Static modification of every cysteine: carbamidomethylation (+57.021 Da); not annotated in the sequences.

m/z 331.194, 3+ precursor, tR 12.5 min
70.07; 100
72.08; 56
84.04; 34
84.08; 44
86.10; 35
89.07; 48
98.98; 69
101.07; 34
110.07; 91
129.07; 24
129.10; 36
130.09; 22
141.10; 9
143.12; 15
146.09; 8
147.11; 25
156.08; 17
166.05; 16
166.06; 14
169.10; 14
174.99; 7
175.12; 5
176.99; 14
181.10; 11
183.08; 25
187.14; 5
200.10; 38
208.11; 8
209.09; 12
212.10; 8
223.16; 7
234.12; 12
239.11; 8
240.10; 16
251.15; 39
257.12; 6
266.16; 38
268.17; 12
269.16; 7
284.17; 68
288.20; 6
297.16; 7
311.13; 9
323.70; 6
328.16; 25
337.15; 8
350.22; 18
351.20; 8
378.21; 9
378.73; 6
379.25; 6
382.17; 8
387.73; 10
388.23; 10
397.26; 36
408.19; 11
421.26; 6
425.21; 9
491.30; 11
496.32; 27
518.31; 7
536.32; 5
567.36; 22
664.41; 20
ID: AQQPAVIHK
Match confidence: confident
Modifications: none
Theoretical neutral mass: 990.5611 Da
Share of listed intensity explained: 70%
Bond coverage: 7 of 8
Protein: RALA (MEDL_5912, A0A8S3Q2M6)
Measured neutral mass: 990.560 Da
What each peak is:
70.07; 100 <Imm-P>
72.08; 56 <Imm-V>
84.04; 34 <Imm-Q-NH3>
84.08; 44 <Imm-K-NH3>
86.10; 35 <Imm-L/I>
89.07; 48 <n/a>
98.98; 69 <n/a>
101.07; 34 <Imm-Q>
110.07; 91 <Imm-H>
129.07; 24 <n/a>
129.10; 36 <y1-H2O>
130.09; 22 <y1-NH3>
141.10; 9 <internal PA-CO>
143.12; 15 <n/a>
146.09; 8 <n/a>
147.11; 25 <y1>
156.08; 17 <n/a>
166.05; 16 <n/a>
166.06; 14 <n/a>
169.10; 14 <internal PA>
174.99; 7 <n/a>
175.12; 5 <n/a>
176.99; 14 <n/a>
181.10; 11 <n/a>
183.08; 25 <b2-NH3>
187.14; 5 <n/a>
200.10; 38 <b2>
208.11; 8 <n/a>
209.09; 12 <n/a>
212.10; 8 <n/a>
223.16; 7 <internal IH-CO>
234.12; 12 <n/a>
239.11; 8 <n/a>
240.10; 16 <n/a>
251.15; 39 <internal IH>
257.12; 6 <internal QQ>
266.16; 38 <y2-H2O>
268.17; 12 <internal PAV>
269.16; 7 <n/a>
284.17; 68 <y2>
288.20; 6 <n/a>
297.16; 7 <internal QPA>
311.13; 9 <b3-NH3>
323.70; 6 <n/a>
328.16; 25 <b3>
337.15; 8 <n/a>
350.22; 18 <internal VIH>
351.20; 8 <n/a>
378.21; 9 <n/a>
378.73; 6 <n/a>
379.25; 6 <y3-H2O>
382.17; 8 <n/a>
387.73; 10 <n/a>
388.23; 10 <y7-NH3^2>
397.26; 36 <y3>
408.19; 11 <b4-NH3>
421.26; 6 <internal AVIH>
425.21; 9 <b4>
491.30; 11 <n/a>
496.32; 27 <y4>
518.31; 7 <internal PAVIH>
536.32; 5 <n/a>
567.36; 22 <y5>
664.41; 20 <y6>

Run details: Taxonomy: Mytilus edulis. Protein digestion was performed with trypsin. What were the spectra measured on? Q Exactive.